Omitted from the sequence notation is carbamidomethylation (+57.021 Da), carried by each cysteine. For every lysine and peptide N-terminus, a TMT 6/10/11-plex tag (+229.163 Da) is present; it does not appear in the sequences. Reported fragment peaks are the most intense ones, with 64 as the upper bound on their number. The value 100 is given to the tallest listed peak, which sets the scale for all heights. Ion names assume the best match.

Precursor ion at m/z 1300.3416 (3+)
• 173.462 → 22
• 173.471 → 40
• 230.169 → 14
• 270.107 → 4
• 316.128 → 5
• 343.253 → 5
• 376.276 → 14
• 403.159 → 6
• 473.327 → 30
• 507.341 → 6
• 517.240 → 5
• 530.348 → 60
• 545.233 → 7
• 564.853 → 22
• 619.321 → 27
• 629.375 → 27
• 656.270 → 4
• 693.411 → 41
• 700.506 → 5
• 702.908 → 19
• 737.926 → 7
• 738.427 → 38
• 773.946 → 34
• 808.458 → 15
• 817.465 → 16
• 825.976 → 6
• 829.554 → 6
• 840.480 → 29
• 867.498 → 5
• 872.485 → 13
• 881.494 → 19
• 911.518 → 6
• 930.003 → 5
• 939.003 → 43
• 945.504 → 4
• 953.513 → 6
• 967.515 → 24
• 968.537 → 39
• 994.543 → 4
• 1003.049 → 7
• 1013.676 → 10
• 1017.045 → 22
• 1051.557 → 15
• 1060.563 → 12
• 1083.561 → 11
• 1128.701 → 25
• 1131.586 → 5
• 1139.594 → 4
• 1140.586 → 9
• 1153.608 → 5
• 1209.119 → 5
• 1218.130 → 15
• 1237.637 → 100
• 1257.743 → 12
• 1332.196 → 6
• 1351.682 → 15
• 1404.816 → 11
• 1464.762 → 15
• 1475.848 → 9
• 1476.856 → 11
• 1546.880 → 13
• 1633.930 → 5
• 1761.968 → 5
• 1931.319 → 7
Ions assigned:
376.28 → y1 +K
473.33 → y2 +P
530.35 → y3 +G
693.41 → y4 +Y
840.48 → y5 +F
911.52 → y6 +A
968.54 → y7 +G
1083.56 → y8 +D
1140.59 → y9 +G
1237.64 → y10 +P
619.32 → y10²⁺
1351.68 → y11 +N
1464.76 → y12 +L
343.25 → b1 +L
700.51 → b2 +K
829.55 → b3 +E
1013.68 → b5 +AL
507.34 → b5²⁺
1128.70 → b6 +D
564.85 → b6²⁺
1257.74 → b7 +E
629.38 → b7²⁺
1404.82 → b8 +F
702.91 → b8²⁺
1475.85 → b9 +A
738.43 → b9²⁺
1546.88 → b10 +A
773.95 → b10²⁺
1633.93 → b11 +S
817.47 → b11²⁺
1761.97 → b12 +Q
881.49 → b12²⁺
939.00 → b13²⁺ +N(deam)
967.52 → b14²⁺ +G
1017.05 → b15²⁺ +V
1060.56 → b16²⁺ +S
1153.61 → b17²⁺ +W
1218.13 → b18²⁺ +E
808.46 → b11-H2O²⁺
872.49 → b12-H2O²⁺
930.00 → b13-H2O²⁺
1051.56 → b16-H2O²⁺
1209.12 → b18-H2O²⁺
270.11 → internal PGD
316.13 → internal WE
403.16 → internal SWE
545.23 → internal PGDGAF
230.17 → tag ion
1476.86 → b9 13C
Candidates, best first:
#1 LKEALDEFAASQN(deam)GVSWELNPGDGAFYGPK, probability 99%
Elemental formula: C169[13C]12H271N38[15N]3O54
Calculated mass: 3898.0034 Da
Precursor mass error: -0.1 ppm
Backbone bonds with an ion: 28 of 29
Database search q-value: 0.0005
Protein: threonine--tRNA ligase (CTHT_0048800, G0SB41)
Protein's organism: Chaetomium thermophilum
Residues the ladder does not order: A4-L5

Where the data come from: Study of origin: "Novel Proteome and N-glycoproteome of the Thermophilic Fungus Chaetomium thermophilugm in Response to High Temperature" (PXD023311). Sample from Thermochaetoides thermophila. Conditions of this sample: strain: CGMCC 3.17990; material: mycelium; medium: CCM medium; time: 3 days growth; temperature: 30, 50 and 55 °C mixed in one TMT set; fraction: 4. enzyme=trypsin. Fragmentation: HCD; instrument: Q Exactive Plus.